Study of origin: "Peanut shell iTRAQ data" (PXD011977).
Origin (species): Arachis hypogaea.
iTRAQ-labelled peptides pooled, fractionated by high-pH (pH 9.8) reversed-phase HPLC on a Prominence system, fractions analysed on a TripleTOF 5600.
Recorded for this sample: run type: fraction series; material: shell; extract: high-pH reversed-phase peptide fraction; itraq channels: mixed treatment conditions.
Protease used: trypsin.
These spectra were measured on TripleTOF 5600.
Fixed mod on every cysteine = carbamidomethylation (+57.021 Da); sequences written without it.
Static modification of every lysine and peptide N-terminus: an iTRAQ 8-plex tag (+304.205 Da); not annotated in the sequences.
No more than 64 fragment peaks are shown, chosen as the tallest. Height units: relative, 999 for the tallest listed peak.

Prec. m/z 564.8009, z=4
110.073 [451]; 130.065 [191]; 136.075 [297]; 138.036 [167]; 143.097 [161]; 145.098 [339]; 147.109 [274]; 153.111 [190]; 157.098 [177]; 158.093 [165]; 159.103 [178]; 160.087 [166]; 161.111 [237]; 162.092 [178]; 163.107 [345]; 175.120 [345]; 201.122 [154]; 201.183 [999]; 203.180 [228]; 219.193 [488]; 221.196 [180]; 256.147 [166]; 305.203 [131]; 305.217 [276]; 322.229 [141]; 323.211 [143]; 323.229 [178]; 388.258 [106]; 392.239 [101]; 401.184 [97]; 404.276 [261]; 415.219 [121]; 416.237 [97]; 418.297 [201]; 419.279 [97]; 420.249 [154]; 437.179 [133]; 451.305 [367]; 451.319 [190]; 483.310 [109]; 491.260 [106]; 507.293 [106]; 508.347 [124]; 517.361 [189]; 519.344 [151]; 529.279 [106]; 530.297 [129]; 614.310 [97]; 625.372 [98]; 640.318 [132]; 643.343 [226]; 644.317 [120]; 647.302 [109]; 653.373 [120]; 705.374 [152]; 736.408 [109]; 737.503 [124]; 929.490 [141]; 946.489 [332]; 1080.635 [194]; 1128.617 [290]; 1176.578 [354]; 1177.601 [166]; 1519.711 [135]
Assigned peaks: 158.093 y1-NH3, 483.310 b3++, 529.279 y4, 737.503 b1, 946.489 y7, 1080.635 b4, 1176.578 y9, 1519.711 y12
Suggested sequence: KLDDTEFRNPWAR, probability 0.99
Modifications: only the fixed ones; Backbone bonds with an ion: 5 of 12; Stretches of unproven order: L2-D3, T5-E6, F7-N9, P10-R13